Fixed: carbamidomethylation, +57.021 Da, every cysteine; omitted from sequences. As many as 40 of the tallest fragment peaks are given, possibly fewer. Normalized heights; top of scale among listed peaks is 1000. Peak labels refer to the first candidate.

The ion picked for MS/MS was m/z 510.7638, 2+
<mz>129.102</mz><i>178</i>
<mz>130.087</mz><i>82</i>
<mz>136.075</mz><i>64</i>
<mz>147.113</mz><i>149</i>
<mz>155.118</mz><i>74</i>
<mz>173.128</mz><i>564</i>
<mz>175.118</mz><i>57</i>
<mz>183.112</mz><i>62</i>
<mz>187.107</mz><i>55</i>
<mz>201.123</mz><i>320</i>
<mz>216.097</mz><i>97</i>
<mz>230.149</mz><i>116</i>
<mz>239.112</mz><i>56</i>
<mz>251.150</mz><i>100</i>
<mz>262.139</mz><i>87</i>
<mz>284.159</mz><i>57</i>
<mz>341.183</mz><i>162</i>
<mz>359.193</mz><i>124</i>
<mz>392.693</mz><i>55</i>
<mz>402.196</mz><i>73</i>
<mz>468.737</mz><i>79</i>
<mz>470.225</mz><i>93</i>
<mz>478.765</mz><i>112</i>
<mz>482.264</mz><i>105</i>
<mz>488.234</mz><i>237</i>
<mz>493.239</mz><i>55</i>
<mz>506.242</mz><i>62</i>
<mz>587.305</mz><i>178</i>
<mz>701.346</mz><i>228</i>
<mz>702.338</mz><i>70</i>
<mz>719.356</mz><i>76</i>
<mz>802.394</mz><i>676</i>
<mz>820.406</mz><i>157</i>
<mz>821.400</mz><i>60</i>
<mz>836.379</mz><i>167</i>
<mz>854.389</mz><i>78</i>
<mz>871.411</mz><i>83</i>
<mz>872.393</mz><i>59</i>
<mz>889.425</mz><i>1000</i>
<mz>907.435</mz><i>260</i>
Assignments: 129.102 is y1-H2O; 130.087 is y1-NH3; 147.113 is y1; 173.128 is a2; 183.112 is b2-H2O; 201.123 is b2; 216.097 is internal TN; 230.149 is y2-H2O; 284.159 is b3-H2O; 359.193 is y3-H2O; 402.196 is y7-NH3(2+); 488.234 is y4-H2O; 506.242 is y4; 587.305 is y5-H2O; 701.346 is y6-H2O; 719.356 is y6; 802.394 is y7-H2O; 820.406 is y7; 889.425 is y8-H2O; 907.435 is y8
Shortlist:
  ISTNVEETK	confident
Modifications: none; Chemical formula: C42H73N11O18; Error: -0.4 ppm; Bond coverage: 5 of 8; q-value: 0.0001; Source protein: Apolipoprotein A-I (LOC127362115, A0A8P4GDQ8); Position in protein: 172-180; Neutral mass: 1019.513 Da; Residues the ladder does not order: N4-V5, E6-T8

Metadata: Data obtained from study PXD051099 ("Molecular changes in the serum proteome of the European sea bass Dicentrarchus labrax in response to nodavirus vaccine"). The analysed material came from Dicentrarchus labrax. Sample conditions: material: blood serum. Enzyme used for proteolysis: trypsin. Run on Orbitrap Exploris 480.